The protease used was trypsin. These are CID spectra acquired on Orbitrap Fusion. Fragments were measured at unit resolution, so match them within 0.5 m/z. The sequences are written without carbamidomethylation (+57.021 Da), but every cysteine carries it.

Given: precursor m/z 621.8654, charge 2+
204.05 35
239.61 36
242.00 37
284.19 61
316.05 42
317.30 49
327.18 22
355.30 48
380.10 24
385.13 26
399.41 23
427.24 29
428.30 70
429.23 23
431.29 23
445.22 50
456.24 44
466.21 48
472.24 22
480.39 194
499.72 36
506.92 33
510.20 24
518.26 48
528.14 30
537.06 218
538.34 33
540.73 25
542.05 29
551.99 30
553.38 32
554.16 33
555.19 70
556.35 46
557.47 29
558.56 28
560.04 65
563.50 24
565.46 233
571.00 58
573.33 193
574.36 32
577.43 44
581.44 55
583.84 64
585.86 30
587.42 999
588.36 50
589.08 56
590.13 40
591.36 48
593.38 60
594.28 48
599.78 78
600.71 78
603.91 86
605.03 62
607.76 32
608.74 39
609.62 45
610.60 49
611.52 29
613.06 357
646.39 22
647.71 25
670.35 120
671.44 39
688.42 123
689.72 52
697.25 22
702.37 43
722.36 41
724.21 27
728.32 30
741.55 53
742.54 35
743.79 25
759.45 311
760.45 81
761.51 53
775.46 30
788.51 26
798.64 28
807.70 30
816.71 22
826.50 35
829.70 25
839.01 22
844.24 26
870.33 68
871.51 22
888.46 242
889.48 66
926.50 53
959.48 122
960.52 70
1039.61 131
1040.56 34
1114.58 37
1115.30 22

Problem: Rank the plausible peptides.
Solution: LGLAEADKQLGK
Chance of being right: 99%

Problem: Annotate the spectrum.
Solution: [(204.05, "y2"), (317.30, "y3"), (445.22, "y4"), (573.33, "y5"), (688.42, "y6"), (759.45, "y7"), (888.46, "y8"), (959.48, "y9"), (480.39, "y9++"), (537.06, "y10++"), (565.46, "y11++"), (284.19, "b3"), (355.30, "b4"), (670.35, "b7"), (926.50, "b9"), (1039.61, "b10"), (427.24, "y4-H2O"), (466.21, "b5-H2O"), (456.24, "a5"), (613.06, "precursor-H2O++"), (574.36, "y5 isotope"), (760.45, "y7 isotope"), (889.48, "y8 isotope"), (960.52, "y9 isotope"), (1040.56, "b10 isotope")]

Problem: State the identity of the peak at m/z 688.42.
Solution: The ion at m/z 688.42 is y6, corresponding to the last 6 residues (DKQLGK), charge 1+.

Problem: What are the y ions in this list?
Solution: y2, y3, y4, y5, y6, y7, y8, y9, y10 and y11.

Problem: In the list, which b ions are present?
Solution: b3, b4, b7, b9 and b10.

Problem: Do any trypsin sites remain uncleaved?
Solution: Yes, 1: after K8.